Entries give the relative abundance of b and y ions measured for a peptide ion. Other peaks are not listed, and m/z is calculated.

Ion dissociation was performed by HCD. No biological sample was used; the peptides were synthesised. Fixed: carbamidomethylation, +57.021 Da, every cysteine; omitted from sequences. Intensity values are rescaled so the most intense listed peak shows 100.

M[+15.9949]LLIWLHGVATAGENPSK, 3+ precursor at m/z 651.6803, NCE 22
<peaks>
147.113 3 y1
261.127 29 b2
331.198 3 y3
374.211 32 b3
437.717 4 y9 2+
487.295 4 b4
490.773 10 b8 2+
540.307 14 b9 2+
575.826 13 b10 2+
584.291 13 y12 2+
626.350 33 b11 2+
631.305 26 y6
640.833 8 y13 2+
661.868 5 b12 2+
702.342 12 y7
733.873 50 y14 2+
790.415 86 y15 2+
803.389 14 y8
846.957 100 y16 2+
874.427 16 y9
903.499 17 y17 2+
1030.516 4 y11
</peaks>

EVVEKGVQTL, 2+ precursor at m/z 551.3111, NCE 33
<peaks>
132.102 52 y1
229.118 80 b2
233.150 100 y2
328.187 9 b3
361.208 10 y3
437.256 1 y8 2+
457.229 5 b4
460.277 1 y4
485.764 1 b9 2+
517.298 2 y5
585.324 2 b5
642.346 11 b6
645.393 29 y6
741.414 12 b7
774.436 29 y7
869.473 7 b8
873.504 55 y8
970.520 2 b9
972.572 2 y9
</peaks>

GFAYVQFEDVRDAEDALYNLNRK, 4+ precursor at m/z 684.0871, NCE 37
<peaks>
147.113 2 y1
205.097 100 b2
265.674 1 y4 2+
276.134 61 b3
303.214 3 y2
322.696 5 y5 2+
404.227 15 y6 2+
417.257 12 y3
436.230 1 y11 3+
439.198 5 b4
460.769 6 y7 2+
496.288 6 y8 2+
530.341 14 y4
538.266 2 b5
553.801 1 y9 2+
559.629 4 y14 3+
618.323 1 y10 2+
640.985 1 y16 3+
644.384 37 y5
666.325 1 b6
690.008 3 y17 3+
711.355 1 y12 2+
732.694 3 y18 3+
789.405 4 y13 2+
807.447 42 y6
838.939 32 y14 2+
896.453 7 y15 2+
920.531 8 y7
960.974 11 y16 2+
991.568 12 y8
1034.508 36 y17 2+
1098.538 17 y18 2+
1106.595 4 y9
1148.072 7 y19 2+
1235.638 1 y10
1306.675 2 y11
1421.702 2 y12
</peaks>

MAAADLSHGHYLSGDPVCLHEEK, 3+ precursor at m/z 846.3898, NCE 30
<peaks>
203.085 53 b2
274.122 36 b3
496.224 25 b10 2+
506.250 42 y8 2+
542.257 29 y4
563.763 9 y9 2+
577.756 37 b11 2+
655.341 7 y5
763.838 26 b15 2+
815.372 33 y6
914.440 10 y7
939.434 8 y16 2+
982.950 12 y17 2+
991.441 22 b10
1011.493 100 y8
1039.492 12 y18 2+
1097.005 13 y19 2+
1126.520 8 y9
1132.524 39 y20 2+
1168.042 43 y21 2+
1183.541 13 y10
1203.561 26 y22 2+
1270.573 36 y11
1383.657 12 y12
</peaks>